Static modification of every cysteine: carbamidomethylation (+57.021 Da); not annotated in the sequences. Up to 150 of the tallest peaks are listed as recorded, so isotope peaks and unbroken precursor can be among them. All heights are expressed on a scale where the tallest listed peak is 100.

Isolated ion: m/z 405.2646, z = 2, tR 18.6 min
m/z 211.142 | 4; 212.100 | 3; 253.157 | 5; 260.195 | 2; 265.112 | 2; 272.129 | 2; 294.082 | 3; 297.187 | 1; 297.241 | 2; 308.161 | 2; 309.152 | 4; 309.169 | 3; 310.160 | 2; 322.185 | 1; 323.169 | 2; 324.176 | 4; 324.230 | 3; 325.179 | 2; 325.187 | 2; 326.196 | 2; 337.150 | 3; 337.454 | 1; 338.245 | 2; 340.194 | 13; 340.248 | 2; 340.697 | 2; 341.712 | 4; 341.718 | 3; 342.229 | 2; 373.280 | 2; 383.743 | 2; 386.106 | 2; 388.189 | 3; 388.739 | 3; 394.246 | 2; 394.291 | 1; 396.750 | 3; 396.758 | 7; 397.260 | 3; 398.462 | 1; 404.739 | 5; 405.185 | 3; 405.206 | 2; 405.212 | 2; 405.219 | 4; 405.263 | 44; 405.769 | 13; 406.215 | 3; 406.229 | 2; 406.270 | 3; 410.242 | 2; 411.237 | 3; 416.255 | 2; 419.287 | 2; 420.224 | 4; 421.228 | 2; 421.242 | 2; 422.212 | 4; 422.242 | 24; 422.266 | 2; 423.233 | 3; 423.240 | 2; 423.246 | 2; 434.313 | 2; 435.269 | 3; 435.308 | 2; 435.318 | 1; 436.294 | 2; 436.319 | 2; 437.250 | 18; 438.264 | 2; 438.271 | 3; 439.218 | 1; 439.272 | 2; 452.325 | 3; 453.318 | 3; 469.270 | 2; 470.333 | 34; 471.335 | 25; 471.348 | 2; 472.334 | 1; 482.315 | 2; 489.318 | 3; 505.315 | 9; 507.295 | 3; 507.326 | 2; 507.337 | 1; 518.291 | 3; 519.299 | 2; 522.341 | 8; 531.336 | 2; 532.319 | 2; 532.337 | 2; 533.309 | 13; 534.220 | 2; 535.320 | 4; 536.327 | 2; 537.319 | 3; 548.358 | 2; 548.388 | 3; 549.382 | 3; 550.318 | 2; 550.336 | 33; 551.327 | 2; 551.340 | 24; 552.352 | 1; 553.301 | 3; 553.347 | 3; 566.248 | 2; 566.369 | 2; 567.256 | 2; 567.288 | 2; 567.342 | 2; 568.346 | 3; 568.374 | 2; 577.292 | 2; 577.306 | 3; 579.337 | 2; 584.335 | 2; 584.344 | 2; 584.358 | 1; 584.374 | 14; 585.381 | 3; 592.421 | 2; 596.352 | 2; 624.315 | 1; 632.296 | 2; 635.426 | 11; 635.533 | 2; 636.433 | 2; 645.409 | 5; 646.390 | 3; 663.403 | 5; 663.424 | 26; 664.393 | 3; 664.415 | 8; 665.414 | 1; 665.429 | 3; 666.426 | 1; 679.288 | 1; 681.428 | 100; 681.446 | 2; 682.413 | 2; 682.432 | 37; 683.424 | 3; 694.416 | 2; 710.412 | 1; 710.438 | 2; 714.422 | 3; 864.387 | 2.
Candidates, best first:
- KPNPLIK: high
Monoisotopic mass: 808.5171 Da; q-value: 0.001; From protein: Transcription regulator TrmB N-terminal domain-containing protein (NEF87_000855, A0ABY6HMF9); Location: 572-578; Protein's organism: Candidatus Lokiarchaeum; Precursor neutral mass: 808.515 Da; Stretches of unproven order: none
Marked peaks: 211.142 internal PL, 260.195 y2, 322.185 b3-H2O, 323.169 b3-NH3, 324.230 internal PLI, 325.187 internal NPL, 340.194 b3, 373.280 y3, 396.750 prec-NH3(2+), 405.263 prec(2+), 405.769 prec(2+) 13C, 406.270 prec(2+) 13C2, 420.224 b4-NH3, 422.242 internal PNPL, 437.250 b4, 438.271 internal NPLI, 452.325 y4-H2O, 470.333 y4, 522.341 a5, 532.319 b5-H2O, 533.309 b5-NH3, 535.320 internal PNPLI, 536.327 internal PNPLI 13C, 550.336 b5, 551.340 b5 13C, 567.342 y5-NH3, 584.374 y5, 585.381 y5 13C, 635.426 a6, 636.433 a6 13C, 645.409 b6-H2O, 646.390 b6-NH3, 663.424 b6, 664.393 y6-NH3, 681.428 y6, 682.432 y6 13C

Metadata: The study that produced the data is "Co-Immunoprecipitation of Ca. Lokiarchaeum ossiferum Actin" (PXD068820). The sample was taken from Candidatus Lokiarchaeum ossiferum. Digestion was done with trypsin. Run on timsTOF HT.